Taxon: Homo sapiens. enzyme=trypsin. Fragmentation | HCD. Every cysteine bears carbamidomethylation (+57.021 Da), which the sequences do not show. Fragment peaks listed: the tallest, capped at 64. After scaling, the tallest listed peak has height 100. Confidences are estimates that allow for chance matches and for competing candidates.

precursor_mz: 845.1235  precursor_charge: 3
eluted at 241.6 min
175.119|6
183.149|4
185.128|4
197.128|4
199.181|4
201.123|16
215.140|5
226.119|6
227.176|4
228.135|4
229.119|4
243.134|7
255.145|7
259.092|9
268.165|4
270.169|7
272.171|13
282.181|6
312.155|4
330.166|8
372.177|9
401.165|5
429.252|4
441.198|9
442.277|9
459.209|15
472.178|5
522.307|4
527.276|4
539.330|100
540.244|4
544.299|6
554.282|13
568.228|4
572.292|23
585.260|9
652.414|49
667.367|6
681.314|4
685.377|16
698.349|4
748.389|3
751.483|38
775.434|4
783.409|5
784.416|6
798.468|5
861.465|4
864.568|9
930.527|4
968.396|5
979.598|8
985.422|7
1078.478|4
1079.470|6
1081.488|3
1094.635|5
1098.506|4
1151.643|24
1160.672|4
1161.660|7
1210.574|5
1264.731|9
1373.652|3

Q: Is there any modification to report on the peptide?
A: No, there is none to report.

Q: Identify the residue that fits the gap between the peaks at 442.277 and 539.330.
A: The gap equals 97.053 and corresponds to proline (P), which has a residue mass of 97.053.

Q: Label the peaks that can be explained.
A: y1 (175.119); internal LI-28 (199.181); b2 (201.123); internal LE-28 (215.140); internal LI (227.176); internal LD (229.119); internal LE (243.134); y2-17 (255.145); internal EE (259.092); internal LPG (268.165); y5(2+) (270.169); y2 (272.171); b3-18 (312.155); b3 (330.166); internal LEE (372.177); internal LGDD (401.165); b4-18 (441.198); y4 (442.277); b4 (459.209); internal DNNQ (472.178); y5-17 (522.307); y5 (539.330); a5 (544.299); b5-18 (554.282); b5 (572.292); y6 (652.414); b6-18 (667.367); b6 (685.377); y7 (751.483); b7 (798.468); y8 (864.568); y9 (979.598); y11 (1151.643); y12 (1264.731)

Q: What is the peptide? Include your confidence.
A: SLEELILDNNQLGDDLVLPGLPR [0.99]

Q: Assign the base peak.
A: m/z 539.330 is assigned as y5, that is, the last 5 residues (PGLPR), charge 1+.

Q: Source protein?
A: Leucine-rich melanocyte differentiation-associated protein (LRMDA, Q9H2I8), residues 26 to 48.

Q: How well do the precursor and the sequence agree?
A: The mass error is +2.0 ppm, as the calculated m/z is 845.1218.